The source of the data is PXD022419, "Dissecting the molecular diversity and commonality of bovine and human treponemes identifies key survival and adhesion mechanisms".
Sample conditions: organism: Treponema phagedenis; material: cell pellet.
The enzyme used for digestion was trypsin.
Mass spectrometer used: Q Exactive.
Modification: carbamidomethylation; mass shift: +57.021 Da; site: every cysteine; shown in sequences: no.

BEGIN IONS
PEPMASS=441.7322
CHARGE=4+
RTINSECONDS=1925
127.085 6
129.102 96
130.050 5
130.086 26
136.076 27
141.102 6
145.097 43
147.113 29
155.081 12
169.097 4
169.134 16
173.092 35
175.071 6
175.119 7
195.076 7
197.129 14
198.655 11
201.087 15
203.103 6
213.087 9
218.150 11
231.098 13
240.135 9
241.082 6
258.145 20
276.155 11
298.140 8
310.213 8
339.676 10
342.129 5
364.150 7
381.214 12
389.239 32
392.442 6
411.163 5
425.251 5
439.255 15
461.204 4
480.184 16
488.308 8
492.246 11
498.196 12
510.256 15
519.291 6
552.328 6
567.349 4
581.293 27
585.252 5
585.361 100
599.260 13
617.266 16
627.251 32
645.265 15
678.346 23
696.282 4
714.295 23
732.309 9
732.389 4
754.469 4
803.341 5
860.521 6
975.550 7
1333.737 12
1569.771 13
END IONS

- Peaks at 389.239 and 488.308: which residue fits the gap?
  The difference is 99.069, which corresponds to valine (V), residue mass 99.068.

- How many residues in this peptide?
  15 residues in total.

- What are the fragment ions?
  129.102,y1-H2O
130.086,y1-NH3
145.097,a2
147.113,y1
155.081,b2-H2O
173.092,b2
258.145,y2-H2O
276.155,y2
310.213,internal PVL
389.239,y3
439.255,internal PVLE
488.308,y4
519.291,internal KDFK
552.328,y9^2
567.349,y5-H2O
585.361,y5
860.521,y7
975.550,y8
1333.737,y11

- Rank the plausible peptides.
  #1 TAEETEKDFKPVLEK (prob. 0.99)

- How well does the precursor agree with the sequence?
  Theory gives m/z 441.7320; the error is then +0.5 ppm.

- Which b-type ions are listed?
  b2.